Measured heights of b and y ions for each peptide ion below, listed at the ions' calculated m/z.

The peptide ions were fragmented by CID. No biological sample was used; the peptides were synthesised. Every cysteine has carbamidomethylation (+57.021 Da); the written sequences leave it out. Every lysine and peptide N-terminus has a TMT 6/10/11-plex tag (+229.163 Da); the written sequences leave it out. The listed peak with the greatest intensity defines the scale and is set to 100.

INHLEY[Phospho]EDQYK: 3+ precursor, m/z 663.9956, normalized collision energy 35
• 297.682 9% = b(3)++
• 343.254 2% = b(1)+
• 354.224 13% = b(4)++
• 376.276 63% = y(1)+
• 418.745 49% = b(5)++
• 456.237 2% = y(5)++
• 457.297 11% = b(2)+
• 539.339 69% = y(2)+
• 540.260 97% = b(6)++
• 577.752 3% = y(6)++
• 594.356 37% = b(3)+
• 604.781 44% = b(7)++
• 642.273 10% = y(7)++
• 667.398 5% = y(3)+
• 698.815 10% = y(8)++
• 707.440 25% = b(4)+
• 726.324 100% = b(9)++
• 767.345 3% = y(9)++
• 782.425 33% = y(4)+
• 807.856 34% = b(10)++
• 824.366 3% = y(10)++
• 836.483 14% = b(5)+
• 911.467 13% = y(5)+
• 1079.512 2% = b(6)+
• 1154.497 11% = y(6)+
• 1208.555 2% = b(7)+
• 1283.539 2% = y(7)+
• 1323.582 4% = b(8)+

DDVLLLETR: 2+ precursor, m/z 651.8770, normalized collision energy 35
• 259.650 9% = y(4)++
• 276.167 85% = y(2)+
• 345.197 21% = b(1)+
• 405.209 3% = y(3)+
• 460.224 90% = b(2)+
• 518.293 8% = y(4)+
• 559.292 29% = b(3)+
• 631.377 14% = y(5)+
• 672.377 56% = b(4)+
• 744.461 19% = y(6)+
• 785.461 84% = b(5)+
• 843.530 76% = y(7)+
• 898.545 52% = b(6)+
• 958.557 25% = y(8)+
• 1027.587 100% = b(7)+
• 1128.635 7% = b(8)+

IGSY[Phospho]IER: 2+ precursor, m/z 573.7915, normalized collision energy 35
• 175.119 25% = y(1)+
• 304.162 4% = y(2)+
• 343.254 33% = b(1)+
• 374.157 2% = y(5)++
• 400.276 15% = b(2)+
• 402.668 9% = y(6)++
• 417.246 6% = y(3)+
• 487.308 17% = b(3)+
• 660.275 5% = y(4)+
• 730.337 20% = b(4)+
• 747.307 12% = y(5)+
• 804.329 91% = y(6)+
• 843.422 42% = b(5)+
• 972.464 100% = b(6)+

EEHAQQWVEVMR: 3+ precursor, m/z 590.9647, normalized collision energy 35
• 175.119 1% = y(1)+
• 306.159 3% = y(2)+
• 313.161 15% = b(3)++
• 348.679 7% = b(4)++
• 359.213 5% = b(1)+
• 405.228 6% = y(3)+
• 412.709 28% = b(5)++
• 474.242 3% = y(7)++
• 476.738 30% = b(6)++
• 488.255 10% = b(2)+
• 534.270 20% = y(4)+
• 538.271 4% = y(8)++
• 569.778 100% = b(7)++
• 619.312 8% = b(8)++
• 625.314 22% = b(3)+
• 633.339 26% = y(5)+
• 642.319 3% = y(10)++
• 683.833 14% = b(9)++
• 696.351 19% = b(4)+
• 706.841 3% = y(11)++
• 733.367 8% = b(10)++
• 798.888 5% = b(11)++
• 819.418 28% = y(6)+
• 824.410 6% = b(5)+
• 947.477 17% = y(7)+
• 952.469 2% = b(6)+
• 1075.535 3% = y(8)+

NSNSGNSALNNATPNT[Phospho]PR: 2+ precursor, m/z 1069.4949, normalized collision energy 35
• 344.213 10% = b(1)+
• 431.245 6% = b(2)+
• 532.730 2% = y(9)++
• 545.288 22% = b(3)+
• 567.229 16% = y(4)+
• 589.272 7% = y(10)++
• 624.790 10% = y(11)++
• 632.320 5% = b(4)+
• 664.281 51% = y(5)+
• 668.306 4% = y(12)++
• 689.342 8% = b(5)+
• 725.328 7% = y(13)++
• 753.838 7% = y(14)++
• 765.329 21% = y(6)+
• 797.354 4% = y(15)++
• 803.385 25% = b(6)+
• 836.366 14% = y(7)+
• 854.376 2% = y(16)++
• 890.417 19% = b(7)+
• 897.892 13% = y(17)++
• 950.409 18% = y(8)+
• 961.454 34% = b(8)+
• 1074.538 5% = b(9)+
• 1177.536 12% = y(10)+
• 1188.581 25% = b(10)+
• 1248.573 5% = y(11)+
• 1302.624 19% = b(11)+
• 1335.605 17% = y(12)+
• 1373.661 26% = b(12)+
• 1449.648 2% = y(13)+
• 1474.708 100% = b(13)+
• 1506.670 4% = y(14)+
• 1593.702 4% = y(15)+
• 1685.804 19% = b(15)+
• 1707.745 2% = y(16)+
• 1866.818 4% = b(16)+
• 1963.871 10% = b(17)+

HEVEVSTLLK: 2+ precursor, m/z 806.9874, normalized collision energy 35
• 367.229 41% = b(1)+
• 376.276 63% = y(1)+
• 395.765 2% = y(5)++
• 412.229 3% = b(5)++
• 489.360 50% = y(2)+
• 496.272 67% = b(2)+
• 506.269 1% = b(7)++
• 562.811 6% = b(8)++
• 595.340 53% = b(3)+
• 602.444 25% = y(3)+
• 619.353 5% = b(9)++
• 623.876 3% = y(9)++
• 703.492 28% = y(4)+
• 724.383 100% = b(4)+
• 790.524 94% = y(5)+
• 823.451 56% = b(5)+
• 889.592 74% = y(6)+
• 910.483 24% = b(6)+
• 1011.531 11% = b(7)+
• 1018.635 74% = y(7)+
• 1117.703 93% = y(8)+
• 1124.615 25% = b(8)+
• 1237.699 50% = b(9)+
• 1246.746 60% = y(9)+